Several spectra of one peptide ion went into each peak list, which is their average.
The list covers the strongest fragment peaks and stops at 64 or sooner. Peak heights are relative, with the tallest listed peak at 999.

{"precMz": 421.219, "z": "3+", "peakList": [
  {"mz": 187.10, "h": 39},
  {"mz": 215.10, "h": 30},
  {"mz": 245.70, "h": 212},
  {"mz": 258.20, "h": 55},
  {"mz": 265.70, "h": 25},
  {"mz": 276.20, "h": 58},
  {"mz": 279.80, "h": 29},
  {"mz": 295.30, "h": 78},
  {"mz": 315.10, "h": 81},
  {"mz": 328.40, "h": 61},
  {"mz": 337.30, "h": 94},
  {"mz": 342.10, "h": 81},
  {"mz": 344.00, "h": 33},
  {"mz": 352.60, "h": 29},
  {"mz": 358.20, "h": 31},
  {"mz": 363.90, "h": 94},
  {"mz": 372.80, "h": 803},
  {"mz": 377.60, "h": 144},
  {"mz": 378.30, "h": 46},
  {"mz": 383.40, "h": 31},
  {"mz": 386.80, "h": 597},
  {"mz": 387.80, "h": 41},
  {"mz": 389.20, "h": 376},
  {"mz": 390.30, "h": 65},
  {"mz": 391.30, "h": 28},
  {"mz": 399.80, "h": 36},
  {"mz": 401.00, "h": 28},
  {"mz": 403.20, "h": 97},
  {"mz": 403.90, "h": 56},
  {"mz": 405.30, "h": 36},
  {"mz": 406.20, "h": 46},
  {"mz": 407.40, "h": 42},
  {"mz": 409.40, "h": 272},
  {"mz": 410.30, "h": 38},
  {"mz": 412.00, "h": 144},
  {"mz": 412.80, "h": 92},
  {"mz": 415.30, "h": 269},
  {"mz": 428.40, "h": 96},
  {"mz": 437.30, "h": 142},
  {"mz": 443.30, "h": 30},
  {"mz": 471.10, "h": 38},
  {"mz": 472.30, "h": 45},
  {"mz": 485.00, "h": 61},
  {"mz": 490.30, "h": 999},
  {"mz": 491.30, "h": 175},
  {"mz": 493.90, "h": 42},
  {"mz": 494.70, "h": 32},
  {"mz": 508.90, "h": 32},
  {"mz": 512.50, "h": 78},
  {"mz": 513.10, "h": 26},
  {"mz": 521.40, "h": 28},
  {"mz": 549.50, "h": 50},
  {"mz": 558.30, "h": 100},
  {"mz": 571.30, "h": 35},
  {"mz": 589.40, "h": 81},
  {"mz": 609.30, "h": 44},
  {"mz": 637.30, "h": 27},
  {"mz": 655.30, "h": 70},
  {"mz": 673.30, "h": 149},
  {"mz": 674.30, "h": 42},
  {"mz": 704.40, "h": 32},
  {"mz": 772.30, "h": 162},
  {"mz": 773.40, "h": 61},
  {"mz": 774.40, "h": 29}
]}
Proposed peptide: GYHLSDVTLEK
Assignment confidence: 99%
Could also be: none
PTMs: none
Calculated monoisotopic mass: 1260.6350 Da
Protein's organism: Schizosaccharomyces pombe
Marked peaks:
y4	490.30
b7^2	386.80
y3	389.20
prec-H2O^3	415.30
y4^2	245.70
y4 iso1	491.30
b7	772.30
b6	673.30
b7-H2O^2	377.60
b8^2	437.30
b5 or b10^2	558.30
b8-H2O^2	428.40
b6^2	337.30
y5	589.40
y5^2	295.30
b6-H2O	655.30
y3 iso1	390.30
y2	276.20
y2-H2O	258.20
y4-H2O	472.30
b6 iso1	674.30
y6	704.40
b3	358.20
y9^2	521.40

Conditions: Sample origin: Schizosaccharomyces pombe. Peptides were fragmented with CID. Fragments were measured at unit resolution, so match them within 0.5 m/z.